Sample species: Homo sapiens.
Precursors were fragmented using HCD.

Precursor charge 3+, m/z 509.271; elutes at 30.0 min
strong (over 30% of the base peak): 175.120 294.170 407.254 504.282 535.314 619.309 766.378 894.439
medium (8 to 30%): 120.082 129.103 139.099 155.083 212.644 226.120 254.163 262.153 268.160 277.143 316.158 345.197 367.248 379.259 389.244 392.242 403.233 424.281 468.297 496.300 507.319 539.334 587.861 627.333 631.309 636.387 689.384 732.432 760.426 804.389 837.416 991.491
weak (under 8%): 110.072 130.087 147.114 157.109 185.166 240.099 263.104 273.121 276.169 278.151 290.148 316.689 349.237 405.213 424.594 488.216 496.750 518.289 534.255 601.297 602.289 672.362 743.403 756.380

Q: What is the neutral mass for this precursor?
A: The calculation (m/z − 1.00728) × 3 returns 1524.791 Da.

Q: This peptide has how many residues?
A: The peptide is 13 residues long.

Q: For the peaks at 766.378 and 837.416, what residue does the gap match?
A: The separation is 71.038, consistent with alanine (A) at residue mass 71.037.

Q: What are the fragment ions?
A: 175.120 -> y1 +R, 290.148 -> y2 +D, 403.233 -> y3 +L, 504.282 -> y4 +T, 619.309 -> y5 +D, 766.378 -> y6 +F, 837.416 -> y7 +A, 894.439 -> y8 +G, 991.491 -> y9 +P, 294.170 -> b2 +RH, 407.254 -> b3 +I, 535.314 -> b4 +Q, 268.160 -> b4++, 316.689 -> b5++ +P, 689.384 -> b6 +G, 345.197 -> b6++, 760.426 -> b7 +A, 157.109 -> y1-H2O, 273.121 -> y2-NH3, 601.297 -> y5-H2O, 277.143 -> b2-NH3, 389.244 -> b3-H2O, 518.289 -> b4-NH3, 672.362 -> b6-NH3, 743.403 -> b7-NH3, 379.259 -> a3, 507.319 -> a4, 732.432 -> a7, 155.083 -> internal PG, 226.120 -> internal QP, 263.104 -> internal FD, 488.216 -> internal PGAFD, 110.072 -> imm(H), 120.082 -> imm(F)

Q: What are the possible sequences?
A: RHIQPGAFDTLDR, probability 99%